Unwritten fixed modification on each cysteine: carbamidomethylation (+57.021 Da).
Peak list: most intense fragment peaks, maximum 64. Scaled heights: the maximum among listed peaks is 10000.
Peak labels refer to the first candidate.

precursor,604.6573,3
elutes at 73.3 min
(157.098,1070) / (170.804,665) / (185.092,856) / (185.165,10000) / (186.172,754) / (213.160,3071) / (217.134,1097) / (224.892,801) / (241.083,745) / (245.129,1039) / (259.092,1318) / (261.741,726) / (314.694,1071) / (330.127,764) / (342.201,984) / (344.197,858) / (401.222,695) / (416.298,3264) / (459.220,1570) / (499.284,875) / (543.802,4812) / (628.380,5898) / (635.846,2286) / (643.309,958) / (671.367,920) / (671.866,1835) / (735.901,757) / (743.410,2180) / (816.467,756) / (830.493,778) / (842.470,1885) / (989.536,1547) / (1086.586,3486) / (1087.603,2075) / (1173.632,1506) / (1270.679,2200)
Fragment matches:
y_3 +LRK	416.298
y_5 +PD	628.380
y_5²⁺	314.694
y_6 +D	743.410
y_7 +V	842.470
y_8 +F	989.536
y_9 +P	1086.586
y_9²⁺	543.802
y_10 +S	1173.632
y_11 +P	1270.679
y_11²⁺	635.846
y_12²⁺ +A	671.367
b_2 +VI	213.160
b_3 +E	342.201
a_2	185.165
PS-CO internal	157.098
PS internal	185.092
PF-CO internal	217.134
EE-H2O internal	241.083
PF internal	245.129
EE internal	259.092
PFV internal	344.197
PSPFVD internal	643.309
ID: VIEEAPSPFVDPDLRK
Probability: 99%
Mods: none; Chemical formula: C82H130N20O26; Monoisotopic mass: 1810.9465 Da; Bond coverage: 11 of 15; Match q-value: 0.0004; Protein's organism: Hypsibius exemplaris; Observed mass: 1810.950 Da

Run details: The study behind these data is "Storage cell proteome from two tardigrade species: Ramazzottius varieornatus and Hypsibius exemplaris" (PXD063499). The study covers Ramazzottius varieornatus and Hypsibius exemplaris. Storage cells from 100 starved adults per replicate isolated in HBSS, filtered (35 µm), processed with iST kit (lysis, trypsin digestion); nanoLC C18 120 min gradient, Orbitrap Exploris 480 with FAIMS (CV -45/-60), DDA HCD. Conditions of this sample: material: storage cells; treatment: starved 48 h. Proteolysis was carried out with trypsin. Measured on Orbitrap Exploris 480 (HCD).